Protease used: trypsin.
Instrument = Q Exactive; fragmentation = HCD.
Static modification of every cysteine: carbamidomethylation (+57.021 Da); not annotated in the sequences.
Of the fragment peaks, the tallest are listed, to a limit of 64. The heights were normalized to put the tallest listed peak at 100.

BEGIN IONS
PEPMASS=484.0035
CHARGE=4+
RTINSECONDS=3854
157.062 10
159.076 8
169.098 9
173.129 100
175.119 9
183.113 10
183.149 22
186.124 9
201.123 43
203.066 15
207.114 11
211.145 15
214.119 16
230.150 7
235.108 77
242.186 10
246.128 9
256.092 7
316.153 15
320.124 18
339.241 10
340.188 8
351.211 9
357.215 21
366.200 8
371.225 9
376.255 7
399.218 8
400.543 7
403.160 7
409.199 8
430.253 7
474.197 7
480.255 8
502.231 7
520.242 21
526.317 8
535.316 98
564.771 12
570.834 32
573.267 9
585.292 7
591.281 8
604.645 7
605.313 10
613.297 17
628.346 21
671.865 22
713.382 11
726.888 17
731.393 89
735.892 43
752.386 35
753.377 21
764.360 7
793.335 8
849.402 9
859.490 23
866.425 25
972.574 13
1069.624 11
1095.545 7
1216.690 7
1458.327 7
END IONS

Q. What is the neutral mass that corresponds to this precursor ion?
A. The neutral mass is 1931.985 Da, from (m/z − 1.00728) × 4.

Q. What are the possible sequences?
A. TVDFGASDAPLKPEETKK (99%)

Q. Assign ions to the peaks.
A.
159.08: int(AS)
169.10: int(AP)
173.13: a2
183.11: b2-H2O
183.15: int(PL-CO)
201.12: b2
203.07: int(SD)
211.15: int(PL)
230.15: int(TK)
242.19: int(LK)
316.15: b3
320.12: int(DFG)
339.24: int(PLK)
357.22: y9+++
366.20: y6++
376.26: y3
430.25: y7++
502.23: b5-H2O
520.24: b5
526.32: y9-H2O++
535.32: y9++
570.83: y10++
573.27: b6-H2O
591.28: b6
628.35: y11++
671.87: y12++
713.38: y6-H2O
726.89: y14-H2O++
731.39: y6
735.89: y14++
793.34: b8
859.49: y7
972.57: y8
1069.62: y9

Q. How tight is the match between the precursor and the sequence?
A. The theoretical m/z is 484.0033, which gives an error of +0.5 ppm.